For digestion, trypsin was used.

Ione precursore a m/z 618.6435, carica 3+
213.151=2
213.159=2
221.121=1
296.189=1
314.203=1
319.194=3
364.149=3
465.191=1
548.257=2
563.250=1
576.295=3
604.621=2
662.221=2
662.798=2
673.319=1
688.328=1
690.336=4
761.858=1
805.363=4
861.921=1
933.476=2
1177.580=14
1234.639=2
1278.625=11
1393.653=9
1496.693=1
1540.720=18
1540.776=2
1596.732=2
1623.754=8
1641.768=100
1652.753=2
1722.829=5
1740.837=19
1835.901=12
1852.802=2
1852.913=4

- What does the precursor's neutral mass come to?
  Take the m/z, subtract 1.00728, multiply what remains by 3, and you get 1852.909 Da.

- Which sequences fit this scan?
  IVTFDTPFKDANGETAK (near certain, 99%)

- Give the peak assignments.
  {"213.159": "b2", "314.203": "b3", "319.194": "y3", "364.149": "internal-TFD", "576.295": "b5", "673.319": "y7-NH3", "688.328": "y13-H2O^2+", "690.336": "y7", "761.858": "y14-H2O^2+", "805.363": "y8", "861.921": "y16-H2O^2+", "1177.580": "y11", "1278.625": "y12", "1393.653": "y13", "1540.720": "y14", "1623.754": "y15-H2O", "1641.768": "y15", "1722.829": "y16-H2O", "1740.837": "y16"}